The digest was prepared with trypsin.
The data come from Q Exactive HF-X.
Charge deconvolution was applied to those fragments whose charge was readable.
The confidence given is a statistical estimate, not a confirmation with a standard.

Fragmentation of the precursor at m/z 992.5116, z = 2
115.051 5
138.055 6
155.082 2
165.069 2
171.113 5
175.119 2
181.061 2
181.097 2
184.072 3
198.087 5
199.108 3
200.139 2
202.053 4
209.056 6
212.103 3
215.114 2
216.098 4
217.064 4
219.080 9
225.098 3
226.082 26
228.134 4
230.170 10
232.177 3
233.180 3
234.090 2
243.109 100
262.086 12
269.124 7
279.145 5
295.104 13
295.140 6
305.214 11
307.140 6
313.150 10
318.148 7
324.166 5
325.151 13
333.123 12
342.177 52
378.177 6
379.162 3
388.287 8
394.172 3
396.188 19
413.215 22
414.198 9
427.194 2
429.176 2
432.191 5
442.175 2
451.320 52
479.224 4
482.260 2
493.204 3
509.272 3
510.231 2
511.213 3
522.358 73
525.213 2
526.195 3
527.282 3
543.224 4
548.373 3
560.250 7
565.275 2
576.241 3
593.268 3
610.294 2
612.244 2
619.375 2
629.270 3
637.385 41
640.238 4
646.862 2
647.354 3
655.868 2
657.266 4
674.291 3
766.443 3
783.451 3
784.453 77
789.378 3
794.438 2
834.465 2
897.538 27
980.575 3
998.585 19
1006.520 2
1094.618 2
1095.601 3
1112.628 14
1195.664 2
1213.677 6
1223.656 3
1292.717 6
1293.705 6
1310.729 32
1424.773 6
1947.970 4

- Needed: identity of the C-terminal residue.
  Lysine (K)

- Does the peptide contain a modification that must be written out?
  Yes - oxidation on M5 and a TMTpro tag on K15.

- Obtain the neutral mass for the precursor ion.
  Mass (neutral) 1983.009 Da, computed as (m/z − 1.00728) × 2.

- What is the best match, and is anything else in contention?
  NQVAM[+15.9949]NPTNTIFDAK[+304.2071]
How sure: confident

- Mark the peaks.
  171.113 (int. VA); 181.097 (int. PT-H2O); 198.087 (int. TN-H2O); 199.108 (int. PT); 200.139 (int. QV-CO); 212.103 (int. NP); 215.114 (a2); 216.098 (int. TN); 219.080 (int. AM[+15.9949]); 225.098 (b2-H2O); 226.082 (b2-NH3); 228.134 (int. QV); 234.090 (int. M[+15.9949]N-CO); 243.109 (b2); 262.086 (int. M[+15.9949]N); 295.140 (int. NPT-H2O); 305.214 (intact tag); 313.150 (int. NPT); 318.148 (int. VAM[+15.9949]); 324.166 (b3-H2O); 325.151 (b3-NH3); 333.123 (int. AM[+15.9949]N); 342.177 (b3); 396.188 (b4-NH3); 413.215 (b4); 414.198 (int. PTNT); 427.194 (int. NPTN); 432.191 (int. VAM[+15.9949]N); 451.320 (y1); 522.358 (y2); 527.282 (int. PTNTI); 543.224 (b5-NH3); 560.250 (b5); 610.294 (b6-CH4SO); 619.375 (y3-H2O); 637.385 (y3); 646.862 (y9-H2O++); 647.354 (y9-NH3++); 655.868 (y9++); 657.266 (b6-NH3); 674.291 (b6); 766.443 (y4-H2O); 784.453 (y4); 897.538 (y5); 980.575 (y6-H2O); 998.585 (y6); 1094.618 (y7-H2O); 1095.601 (y7-NH3); 1112.628 (y7); 1195.664 (y8-H2O); 1213.677 (y8); 1292.717 (y9-H2O); 1293.705 (y9-NH3); 1310.729 (y9); 1424.773 (y10)